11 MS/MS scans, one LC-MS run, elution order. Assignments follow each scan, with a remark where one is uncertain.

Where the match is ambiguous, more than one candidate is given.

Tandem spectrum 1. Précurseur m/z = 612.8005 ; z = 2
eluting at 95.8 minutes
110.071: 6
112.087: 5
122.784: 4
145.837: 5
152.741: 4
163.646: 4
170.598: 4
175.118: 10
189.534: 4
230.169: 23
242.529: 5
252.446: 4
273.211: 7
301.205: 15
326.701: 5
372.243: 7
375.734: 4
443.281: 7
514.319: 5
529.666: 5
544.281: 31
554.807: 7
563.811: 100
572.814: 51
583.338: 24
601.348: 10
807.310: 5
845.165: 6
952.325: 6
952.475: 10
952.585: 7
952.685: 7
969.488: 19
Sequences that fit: {"[TMT6plex]-AAAAS[Phospho]PQGSR": "good"}
Modifications: a TMT 6/10/11-plex tag on the N-terminus and phosphorylation on S5
Molecular formula: C44[13C]4H83N15[15N]O19P
Fragment ions:
m/z 563.811: prec-H3PO4²⁺
m/z 544.281: y5
m/z 583.338: b5-H3PO4
m/z 230.169: cleaved tag
m/z 301.205: b1
m/z 175.118: y1
m/z 443.281: b3
m/z 273.211: a1
m/z 372.243: b2
m/z 514.319: b4
m/z 112.087: R-NH3 immonium

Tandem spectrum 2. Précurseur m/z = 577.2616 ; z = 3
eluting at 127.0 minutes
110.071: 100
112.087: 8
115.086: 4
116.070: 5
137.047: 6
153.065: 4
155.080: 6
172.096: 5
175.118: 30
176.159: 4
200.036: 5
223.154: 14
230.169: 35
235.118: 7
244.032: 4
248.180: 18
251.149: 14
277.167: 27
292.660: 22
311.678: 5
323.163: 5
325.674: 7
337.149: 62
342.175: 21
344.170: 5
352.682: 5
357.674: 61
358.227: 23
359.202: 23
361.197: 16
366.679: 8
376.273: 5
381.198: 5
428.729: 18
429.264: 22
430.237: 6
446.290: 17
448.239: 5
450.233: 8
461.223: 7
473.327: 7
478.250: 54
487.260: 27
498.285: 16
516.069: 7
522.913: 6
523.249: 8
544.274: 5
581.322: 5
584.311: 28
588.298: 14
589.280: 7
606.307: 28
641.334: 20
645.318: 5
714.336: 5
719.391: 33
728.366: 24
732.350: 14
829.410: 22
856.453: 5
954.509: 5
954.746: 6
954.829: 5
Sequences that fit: {"[TMT6plex]-QAS[Phospho]M[Oxidation]SATSGPGAPSR": "good"}
Modifications: a TMT 6/10/11-plex tag on the N-terminus, phosphorylation on S3 and oxidation on M4
Molecular formula: C63[13C]4H114N20[15N]O28PS
Fragment ions:
m/z 230.169: cleaved tag
m/z 175.118: y1
m/z 584.311: y6
m/z 487.260: y5
m/z 728.366: y8
m/z 359.202: y3
m/z 358.227: b1
m/z 829.410: y9
m/z 429.264: b2
m/z 292.660: y6²⁺
m/z 342.175: y3-NH3
m/z 641.334: y7
m/z 498.285: b3-H3PO4
m/z 732.350: b5-H3PO4
m/z 112.087: R-NH3 immonium
m/z 430.237: y4
m/z 645.318: b4-H3PO4

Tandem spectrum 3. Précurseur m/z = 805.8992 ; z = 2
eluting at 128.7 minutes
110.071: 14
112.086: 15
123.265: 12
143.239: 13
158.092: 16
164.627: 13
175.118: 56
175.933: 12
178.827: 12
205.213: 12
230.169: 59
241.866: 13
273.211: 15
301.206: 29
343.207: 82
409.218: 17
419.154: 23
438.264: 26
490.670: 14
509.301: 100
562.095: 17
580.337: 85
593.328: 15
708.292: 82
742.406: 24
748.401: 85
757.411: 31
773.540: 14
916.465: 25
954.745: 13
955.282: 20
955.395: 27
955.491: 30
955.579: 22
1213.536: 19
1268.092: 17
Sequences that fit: {"[TMT6plex]-AHAAPPEPST[Phospho]PAR": "good", "[TMT6plex]-AHAAPPEPS[Phospho]TPAR": "speculative"}
Modifications: a TMT 6/10/11-plex tag on the N-terminus and phosphorylation on T10
Molecular formula: C64[13C]4H109N19[15N]O23P
Fragment ions (top candidate):
m/z 509.301: b3
m/z 580.337: b4
m/z 343.207: y3
m/z 230.169: cleaved tag
m/z 175.118: y1
m/z 301.206: b1
m/z 438.264: b2
m/z 158.092: y1-NH3
m/z 273.211: a1
m/z 112.086: R-NH3 immonium
m/z 110.071: H immonium

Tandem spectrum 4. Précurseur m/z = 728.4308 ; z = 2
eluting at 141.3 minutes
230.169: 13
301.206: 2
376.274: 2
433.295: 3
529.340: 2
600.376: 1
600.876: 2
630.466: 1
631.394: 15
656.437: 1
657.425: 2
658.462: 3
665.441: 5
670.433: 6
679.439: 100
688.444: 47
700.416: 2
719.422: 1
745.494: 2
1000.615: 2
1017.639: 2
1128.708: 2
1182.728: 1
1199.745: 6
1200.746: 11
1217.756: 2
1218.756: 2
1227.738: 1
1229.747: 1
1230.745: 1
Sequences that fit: {"[TMT6plex]-AK[TMT6plex]S[Phospho]PTGK[TMT6plex]": "good"}
Modifications: a TMT 6/10/11-plex tag on the N-terminus, a TMT 6/10/11-plex tag on K2, phosphorylation on S3 and a TMT 6/10/11-plex tag on K7
Molecular formula: C53[13C]12H114N12[15N]3O19P
Fragment ions:
m/z 679.439: prec-H3PO4²⁺
m/z 631.394: y4
m/z 230.169: cleaved tag
m/z 433.295: y2
m/z 658.462: b2
m/z 700.416: y5-H3PO4
m/z 529.340: y6-H3PO4²⁺
m/z 301.206: b1
m/z 376.274: y1
m/z 630.466: a2
m/z 719.422: prec-H2O²⁺

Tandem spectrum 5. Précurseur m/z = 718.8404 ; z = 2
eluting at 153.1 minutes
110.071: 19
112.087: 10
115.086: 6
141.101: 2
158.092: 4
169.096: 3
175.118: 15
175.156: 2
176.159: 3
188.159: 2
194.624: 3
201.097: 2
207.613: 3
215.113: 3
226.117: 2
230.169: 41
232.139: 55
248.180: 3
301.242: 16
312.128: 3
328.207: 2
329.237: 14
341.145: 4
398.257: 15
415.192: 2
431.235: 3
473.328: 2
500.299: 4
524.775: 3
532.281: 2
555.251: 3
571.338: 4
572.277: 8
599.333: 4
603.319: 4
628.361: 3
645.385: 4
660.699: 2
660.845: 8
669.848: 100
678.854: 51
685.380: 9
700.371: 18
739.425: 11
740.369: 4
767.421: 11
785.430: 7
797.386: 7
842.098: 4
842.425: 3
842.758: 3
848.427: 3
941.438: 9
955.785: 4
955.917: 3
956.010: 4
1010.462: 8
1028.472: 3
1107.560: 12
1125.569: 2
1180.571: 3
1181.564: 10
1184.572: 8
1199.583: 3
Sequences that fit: {"[TMT6plex]-VS[Phospho]GSGPAPGADGR": "firm"}
Modifications: a TMT 6/10/11-plex tag on the N-terminus and phosphorylation on S2
Molecular formula: C53[13C]4H95N17[15N]O23P
Fragment ions:
m/z 669.848: prec-H3PO4²⁺
m/z 232.139: y2
m/z 230.169: cleaved tag
m/z 301.242: a1
m/z 175.118: y1
m/z 398.257: b2-H3PO4
m/z 329.237: b1
m/z 1107.560: b11-H3PO4
m/z 767.421: b7-H3PO4
m/z 112.087: R-NH3 immonium
m/z 941.438: y11
m/z 1010.462: y12-H3PO4
m/z 572.277: y6
m/z 797.386: y9
m/z 599.333: b5-H3PO4
m/z 740.369: y8
m/z 341.145: internal PGAD
m/z 158.092: y1-NH3
m/z 555.251: y6-NH3
m/z 169.096: internal PA
m/z 215.113: y2-NH3
m/z 226.117: internal GPA
m/z 141.101: internal PA-CO

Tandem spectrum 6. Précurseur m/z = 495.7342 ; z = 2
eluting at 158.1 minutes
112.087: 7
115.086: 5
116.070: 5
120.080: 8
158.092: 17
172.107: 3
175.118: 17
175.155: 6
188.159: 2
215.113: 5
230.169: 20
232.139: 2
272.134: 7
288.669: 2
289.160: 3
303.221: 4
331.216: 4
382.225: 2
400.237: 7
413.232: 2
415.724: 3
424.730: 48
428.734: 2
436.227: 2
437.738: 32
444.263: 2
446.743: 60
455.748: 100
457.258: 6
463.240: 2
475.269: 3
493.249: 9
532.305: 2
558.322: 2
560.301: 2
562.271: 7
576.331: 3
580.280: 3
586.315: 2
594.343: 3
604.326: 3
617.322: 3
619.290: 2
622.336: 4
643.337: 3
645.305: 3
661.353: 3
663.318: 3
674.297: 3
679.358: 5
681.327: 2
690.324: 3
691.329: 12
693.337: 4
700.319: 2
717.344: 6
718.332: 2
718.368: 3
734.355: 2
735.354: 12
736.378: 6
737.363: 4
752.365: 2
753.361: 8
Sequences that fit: {"[TMT6plex]-TS[Phospho]GFGGR": "good", "[TMT6plex]-T[Phospho]SGFGGR": "speculative"}
Modifications: a TMT 6/10/11-plex tag on the N-terminus and phosphorylation on S2
Molecular formula: C36[13C]4H65N11[15N]O15P
Fragment ions (top candidate):
m/z 446.743: prec-H3PO4²⁺
m/z 230.169: cleaved tag
m/z 158.092: y1-NH3
m/z 175.118: y1
m/z 493.249: y5
m/z 120.080: F immonium
m/z 112.087: R-NH3 immonium
m/z 272.134: y3-NH3
m/z 400.237: b2-H3PO4
m/z 562.271: y6-H3PO4
m/z 457.258: b3-H3PO4
m/z 215.113: y2-NH3
m/z 303.221: a1
m/z 331.216: b1
m/z 289.160: y3
m/z 604.326: b4-H3PO4
m/z 718.368: b6-H3PO4
m/z 661.353: b5-H3PO4
m/z 436.227: y4
m/z 232.139: y2

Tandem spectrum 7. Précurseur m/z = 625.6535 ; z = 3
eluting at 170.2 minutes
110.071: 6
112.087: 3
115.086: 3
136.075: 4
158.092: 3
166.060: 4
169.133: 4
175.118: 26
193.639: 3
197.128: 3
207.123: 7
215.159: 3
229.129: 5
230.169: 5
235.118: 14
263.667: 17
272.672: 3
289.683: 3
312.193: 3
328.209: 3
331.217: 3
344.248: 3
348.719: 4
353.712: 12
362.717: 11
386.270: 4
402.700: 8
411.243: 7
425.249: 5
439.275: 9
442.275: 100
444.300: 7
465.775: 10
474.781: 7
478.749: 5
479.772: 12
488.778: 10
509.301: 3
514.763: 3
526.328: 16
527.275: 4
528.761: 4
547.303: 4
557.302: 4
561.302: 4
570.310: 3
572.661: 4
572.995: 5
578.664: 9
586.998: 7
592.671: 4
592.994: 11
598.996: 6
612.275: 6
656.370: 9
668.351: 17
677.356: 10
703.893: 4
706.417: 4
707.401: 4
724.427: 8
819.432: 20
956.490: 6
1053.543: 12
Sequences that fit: {"[TMT6plex]-RAS[Phospho]PTPHYVDPVAR": "firm"}
Modifications: a TMT 6/10/11-plex tag on the N-terminus and phosphorylation on S3
Molecular formula: C77[13C]4H129N23[15N]O25P
Fragment ions:
m/z 442.275: y4
m/z 175.118: y1
m/z 819.432: y7
m/z 668.351: b10-H3PO4²⁺
m/z 263.667: b3-H3PO4²⁺
m/z 526.328: b3-H3PO4
m/z 235.118: internal PH
m/z 1053.543: y9
m/z 479.772: b7-H3PO4²⁺
m/z 592.994: prec-H3PO4³⁺
m/z 362.717: b5-H3PO4²⁺
m/z 656.370: y6
m/z 402.700: b5-H2O²⁺
m/z 724.427: b5-H3PO4
m/z 411.243: b6-H3PO4²⁺
m/z 207.123: internal PH-CO
m/z 110.071: H immonium
m/z 956.490: y8
m/z 612.275: internal PHYVD
m/z 425.249: y4-NH3
m/z 478.749: y8²⁺
m/z 230.169: cleaved tag
m/z 229.129: y2-NH3
m/z 561.302: b8-H3PO4²⁺
m/z 169.133: internal PV-CO
m/z 557.302: y5
m/z 527.275: y9²⁺
m/z 386.270: b1
m/z 136.075: Y immonium
m/z 528.761: b7²⁺
m/z 197.128: internal PV
m/z 112.087: R-NH3 immonium
m/z 312.193: b4-H3PO4²⁺
m/z 158.092: y1-NH3
m/z 193.639: b1²⁺

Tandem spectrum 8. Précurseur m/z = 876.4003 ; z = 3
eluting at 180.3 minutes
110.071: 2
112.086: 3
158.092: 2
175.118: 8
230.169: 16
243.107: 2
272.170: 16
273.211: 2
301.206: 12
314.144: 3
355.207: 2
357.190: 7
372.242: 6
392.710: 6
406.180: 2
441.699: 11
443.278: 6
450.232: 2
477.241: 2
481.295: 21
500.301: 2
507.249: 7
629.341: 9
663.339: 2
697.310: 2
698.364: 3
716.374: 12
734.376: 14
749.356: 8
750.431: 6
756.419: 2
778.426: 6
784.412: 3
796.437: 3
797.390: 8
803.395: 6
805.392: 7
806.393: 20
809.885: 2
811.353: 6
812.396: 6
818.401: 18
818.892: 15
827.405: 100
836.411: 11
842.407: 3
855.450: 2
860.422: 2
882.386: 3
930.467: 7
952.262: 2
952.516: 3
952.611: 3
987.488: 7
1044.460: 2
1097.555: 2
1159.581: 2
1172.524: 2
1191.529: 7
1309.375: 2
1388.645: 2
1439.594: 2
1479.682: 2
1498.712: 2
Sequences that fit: {"[TMT6plex]-AAAGESVDGATPTGAS[Phospho]DGGASSQTPR": "fair", "[TMT6plex]-AAAGESVDGAT[Phospho]PTGASDGGASSQTPR": "speculative", "[TMT6plex]-AAAGESVDGATPTGASDGGASSQT[Phospho]PR": "speculative"}
Fragment ions (top candidate):
m/z 272.170: y2
m/z 230.169: cleaved tag
m/z 301.206: b1
m/z 716.374: b6
m/z 629.341: b5
m/z 175.118: y1
m/z 930.467: b8
m/z 987.488: b9
m/z 372.242: b2
m/z 443.278: b3
m/z 803.395: y8
m/z 698.364: b6-H2O
m/z 842.407: y9-H2O
m/z 112.086: R-NH3 immonium
m/z 500.301: b4
m/z 1044.460: y11-H3PO4
m/z 1172.524: y13-H3PO4
m/z 860.422: y9
m/z 158.092: y1-NH3
m/z 273.211: a1
m/z 355.207: y3-H2O
m/z 1159.581: b11

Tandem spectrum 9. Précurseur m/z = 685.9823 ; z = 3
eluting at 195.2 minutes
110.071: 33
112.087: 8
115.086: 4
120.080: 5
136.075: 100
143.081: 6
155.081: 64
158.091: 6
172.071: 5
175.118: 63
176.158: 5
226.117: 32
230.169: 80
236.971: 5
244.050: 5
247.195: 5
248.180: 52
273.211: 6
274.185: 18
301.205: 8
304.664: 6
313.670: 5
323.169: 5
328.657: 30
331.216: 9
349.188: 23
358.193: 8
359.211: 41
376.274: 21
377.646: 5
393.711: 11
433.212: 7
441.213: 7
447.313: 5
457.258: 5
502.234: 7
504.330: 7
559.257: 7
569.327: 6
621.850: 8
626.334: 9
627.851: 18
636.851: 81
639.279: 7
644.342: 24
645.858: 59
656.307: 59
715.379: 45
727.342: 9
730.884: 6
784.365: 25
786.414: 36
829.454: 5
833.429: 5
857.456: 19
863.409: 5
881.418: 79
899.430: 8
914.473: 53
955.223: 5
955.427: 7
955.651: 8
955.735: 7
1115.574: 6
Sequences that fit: {"[TMT6plex]-EPSTAAAGYPGAPGS[Phospho]GGGSR": "good", "[TMT6plex]-EPSTAAAGYPGAPGSGGGS[Phospho]R": "speculative"}
Modifications: a TMT 6/10/11-plex tag on the N-terminus and phosphorylation on S15
Molecular formula: C80[13C]4H132N24[15N]O33P
Fragment ions (top candidate):
m/z 136.075: Y immonium
m/z 230.169: cleaved tag
m/z 881.418: y11-H3PO4
m/z 155.081: internal PG
m/z 175.118: y1
m/z 656.307: y8-H3PO4
m/z 914.473: b8
m/z 715.379: b5
m/z 359.211: b1
m/z 786.414: b6
m/z 226.117: internal PGA
m/z 328.657: y8-H3PO4²⁺
m/z 784.365: y10-H3PO4
m/z 644.342: b4
m/z 857.456: b7
m/z 626.334: b4-H2O
m/z 331.216: a1
m/z 727.342: y9-H3PO4
m/z 112.087: R-NH3 immonium
m/z 441.213: y11-H3PO4²⁺
m/z 559.257: y7-H3PO4
m/z 433.212: y5
m/z 502.234: y6-H3PO4
m/z 158.091: y1-NH3
m/z 143.081: internal AA
m/z 377.646: y8²⁺
m/z 172.071: internal GGG
m/z 829.454: a7
m/z 323.169: internal PGAP
m/z 115.086: internal AA-CO

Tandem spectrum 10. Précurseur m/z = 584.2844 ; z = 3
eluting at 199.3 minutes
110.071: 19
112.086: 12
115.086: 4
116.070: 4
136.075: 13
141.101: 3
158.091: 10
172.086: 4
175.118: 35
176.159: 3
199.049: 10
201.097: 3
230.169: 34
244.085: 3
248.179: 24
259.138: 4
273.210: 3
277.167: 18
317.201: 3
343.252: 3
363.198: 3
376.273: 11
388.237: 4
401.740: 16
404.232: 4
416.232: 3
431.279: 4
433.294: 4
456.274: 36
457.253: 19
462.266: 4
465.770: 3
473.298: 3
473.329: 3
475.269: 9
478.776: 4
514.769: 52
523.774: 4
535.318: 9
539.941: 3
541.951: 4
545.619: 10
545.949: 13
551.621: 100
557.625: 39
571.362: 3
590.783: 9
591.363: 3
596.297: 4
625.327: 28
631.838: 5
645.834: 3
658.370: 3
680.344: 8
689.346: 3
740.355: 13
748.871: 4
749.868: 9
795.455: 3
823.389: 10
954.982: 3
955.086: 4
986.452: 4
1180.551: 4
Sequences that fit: {"[TMT6plex]-SRPPYT[Phospho]DYVSTR": "firm"}
Modifications: a TMT 6/10/11-plex tag on the N-terminus and phosphorylation on T6
Molecular formula: C71[13C]4H117N19[15N]O26P
Fragment ions:
m/z 551.621: prec-H3PO4³⁺
m/z 514.769: b7-H3PO4²⁺
m/z 456.274: b2-NH3
m/z 175.118: y1
m/z 230.169: cleaved tag
m/z 625.327: y5
m/z 457.253: b6-H3PO4²⁺
m/z 277.167: b3-NH3²⁺
m/z 136.075: Y immonium
m/z 740.355: y6
m/z 112.086: R-NH3 immonium
m/z 158.091: y1-NH3
m/z 823.389: y7-H3PO4
m/z 590.783: y10-H3PO4²⁺
m/z 1180.551: y10-H3PO4
m/z 462.266: y4
m/z 259.138: y2-NH3
m/z 986.452: y8-H3PO4
m/z 596.297: b8-H3PO4²⁺
m/z 689.346: b10-H3PO4²⁺
m/z 317.201: b1
m/z 473.298: b2
m/z 645.834: b9-H3PO4²⁺
m/z 363.198: y3

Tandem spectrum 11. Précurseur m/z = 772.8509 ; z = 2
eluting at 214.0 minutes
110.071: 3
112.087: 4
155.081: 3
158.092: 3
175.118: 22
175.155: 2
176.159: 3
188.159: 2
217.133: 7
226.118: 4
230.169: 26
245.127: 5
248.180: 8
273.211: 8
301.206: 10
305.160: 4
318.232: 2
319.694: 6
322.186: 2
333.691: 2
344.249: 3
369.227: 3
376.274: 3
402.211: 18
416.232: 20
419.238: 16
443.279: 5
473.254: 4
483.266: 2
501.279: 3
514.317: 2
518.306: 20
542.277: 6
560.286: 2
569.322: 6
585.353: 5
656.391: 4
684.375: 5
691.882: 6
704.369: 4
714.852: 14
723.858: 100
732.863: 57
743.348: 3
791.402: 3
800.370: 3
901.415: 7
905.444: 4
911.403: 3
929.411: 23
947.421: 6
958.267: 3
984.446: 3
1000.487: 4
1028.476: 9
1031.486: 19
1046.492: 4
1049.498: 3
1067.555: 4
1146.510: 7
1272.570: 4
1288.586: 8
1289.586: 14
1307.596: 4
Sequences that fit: {"[TMT6plex]-ADGS[Phospho]NSGEVPFR": "firm"}
Modifications: a TMT 6/10/11-plex tag on the N-terminus and phosphorylation on S4
Molecular formula: C59[13C]4H99N17[15N]O25P
Fragment ions:
m/z 723.858: prec-H3PO4²⁺
m/z 230.169: cleaved tag
m/z 929.411: b8-H3PO4
m/z 175.118: y1
m/z 416.232: b2
m/z 518.306: y4
m/z 1031.486: y10-H3PO4
m/z 402.211: y3-NH3
m/z 419.238: y3
m/z 301.206: b1
m/z 1028.476: b9-H3PO4
m/z 273.211: a1
m/z 217.133: internal PF-CO
m/z 1146.510: y11-H3PO4
m/z 542.277: b4-H3PO4
m/z 245.127: internal PF
m/z 112.087: R-NH3 immonium
m/z 473.254: b3
m/z 905.444: y8
m/z 704.369: y6
m/z 305.160: y2-NH3
m/z 158.092: y1-NH3
m/z 800.370: b7-H3PO4
m/z 791.402: y7
m/z 743.348: b6-H3PO4
m/z 501.279: y4-NH3
m/z 322.186: y2

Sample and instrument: Source organism: Chlamydomonas reinhardtii. Flagella proteins separated by SDS-PAGE, in-gel trypsin digestion, TMT 6-plex labelling, high-pH reversed-phase fractionation (8 fractions) or Fe-NTA phosphopeptide enrichment; nanoLC C18 on Q Exactive Plus or Orbitrap Fusion. Sample conditions: method: TMT 6-plex, Q Exactive Plus. Cleavage enzyme: trypsin. Note that fragmentation was by HCD.